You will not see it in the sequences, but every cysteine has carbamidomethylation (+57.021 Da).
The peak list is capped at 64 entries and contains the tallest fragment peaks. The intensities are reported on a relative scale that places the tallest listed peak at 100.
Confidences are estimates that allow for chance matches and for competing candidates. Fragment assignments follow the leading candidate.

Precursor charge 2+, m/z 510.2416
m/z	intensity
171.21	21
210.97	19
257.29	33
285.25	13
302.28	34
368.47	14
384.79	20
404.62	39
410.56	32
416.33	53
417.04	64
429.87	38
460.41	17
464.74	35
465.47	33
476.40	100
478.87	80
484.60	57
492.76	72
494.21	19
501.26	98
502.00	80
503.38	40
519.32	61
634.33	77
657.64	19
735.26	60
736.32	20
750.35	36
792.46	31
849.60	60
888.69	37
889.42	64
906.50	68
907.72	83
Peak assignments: 519.32 (y5) | 634.33 (y6) | 735.26 (y7) | 368.47 (y7(2+)) | 792.46 (y8) | 849.60 (y9) | 906.50 (y10) | 171.21 (b2) | 285.25 (b4) | 736.32 (y7+i)
Hits:
1. LGGGTDDGTAR	0.99
PTMs: none
Mass error: +0.7 ppm
Cleavages seen: 6 of 10
Source protein: Cell envelope-related transcriptional attenuator domain-containing protein (SLIV_11700, A0ABM5QZJ2)
Residues: 109-119
Protein's organism: Streptomyces lividans

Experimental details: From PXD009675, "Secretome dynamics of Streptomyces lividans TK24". Sample species: Streptomyces lividans TK24. The study follows how the secreted proteome of Streptomyces lividans TK24 changes with growth medium and growth phase. Cultures were grown in minimal medium, minimal medium with casamino acids, nutrient broth or phage medium. Culture supernatants were sampled in mid-log, late-log and stationary phase, with biological replicates. Sample details: strain: TK24; material: culture supernatant (secretome); medium: minimal medium; time: late-log exponential phase; method: in-solution digestion. The proteins had been digested by trypsin. Tandem mass spectra were obtained by CID. MS2 resolution: low (0.5 m/z tolerance).